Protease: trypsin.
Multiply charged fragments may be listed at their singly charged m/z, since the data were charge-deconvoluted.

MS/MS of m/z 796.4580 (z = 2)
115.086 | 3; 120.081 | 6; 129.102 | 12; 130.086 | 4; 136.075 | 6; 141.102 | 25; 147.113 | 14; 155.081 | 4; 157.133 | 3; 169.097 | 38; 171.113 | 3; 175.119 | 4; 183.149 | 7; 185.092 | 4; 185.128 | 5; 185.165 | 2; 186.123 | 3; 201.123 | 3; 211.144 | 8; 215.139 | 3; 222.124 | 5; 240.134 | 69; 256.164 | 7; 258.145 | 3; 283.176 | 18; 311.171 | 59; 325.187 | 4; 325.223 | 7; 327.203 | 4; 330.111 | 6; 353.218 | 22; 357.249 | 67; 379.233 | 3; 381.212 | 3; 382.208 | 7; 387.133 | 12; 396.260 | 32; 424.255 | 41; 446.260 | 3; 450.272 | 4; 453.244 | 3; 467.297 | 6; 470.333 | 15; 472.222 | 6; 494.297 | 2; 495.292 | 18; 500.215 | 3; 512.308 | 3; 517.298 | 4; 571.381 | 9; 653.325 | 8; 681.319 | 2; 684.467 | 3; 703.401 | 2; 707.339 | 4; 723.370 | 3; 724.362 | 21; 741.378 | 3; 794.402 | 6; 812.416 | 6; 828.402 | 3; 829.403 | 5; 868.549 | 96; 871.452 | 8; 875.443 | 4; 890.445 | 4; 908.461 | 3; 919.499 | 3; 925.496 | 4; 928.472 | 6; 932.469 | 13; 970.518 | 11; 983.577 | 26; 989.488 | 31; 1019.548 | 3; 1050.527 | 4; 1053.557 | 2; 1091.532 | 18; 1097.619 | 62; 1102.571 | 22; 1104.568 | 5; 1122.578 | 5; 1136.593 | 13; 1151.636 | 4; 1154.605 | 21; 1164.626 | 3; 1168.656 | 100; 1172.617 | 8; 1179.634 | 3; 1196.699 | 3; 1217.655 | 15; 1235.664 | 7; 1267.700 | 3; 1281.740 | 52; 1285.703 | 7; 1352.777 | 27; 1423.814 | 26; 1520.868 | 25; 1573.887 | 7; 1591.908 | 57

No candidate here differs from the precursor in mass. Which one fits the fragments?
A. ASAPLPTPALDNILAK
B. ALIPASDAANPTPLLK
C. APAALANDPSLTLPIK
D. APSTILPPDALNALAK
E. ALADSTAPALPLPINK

(C)

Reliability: 99%
Interpreted peaks:
1168.656	y11
868.549	y8
240.134	b3
357.249	y3
1097.619	y10
311.171	b4
1591.908	p
1281.740	y12
424.255	b5
169.097	b2
396.260	a5
1352.777	y13
1423.814	y14
983.577	y9
141.102	a2
1520.868	y15
353.218	int(PAAL)
724.362	b8
283.176	a4
495.292	b6
470.333	y4
1217.655	b13-H2O
147.113	y1
129.102	y1-H2O
571.381	y5
211.144	int(LP)
1235.664	b13
183.149	int(LP-CO)
256.164	int(AAL)
467.297	a6
1122.578	b12
222.124	b3-H2O
185.128	int(AL)
1104.568	b12-H2O
707.339	b8-NH3
130.086	y1-NH3
1151.636	y11-NH3
327.203	int(AALA)
185.092	int(PS)
157.133	int(AL-CO)
215.139	int(LT)
512.308	int(PSLTL)
684.467	y6
201.123	int(SL)
703.401	y14-H2O^2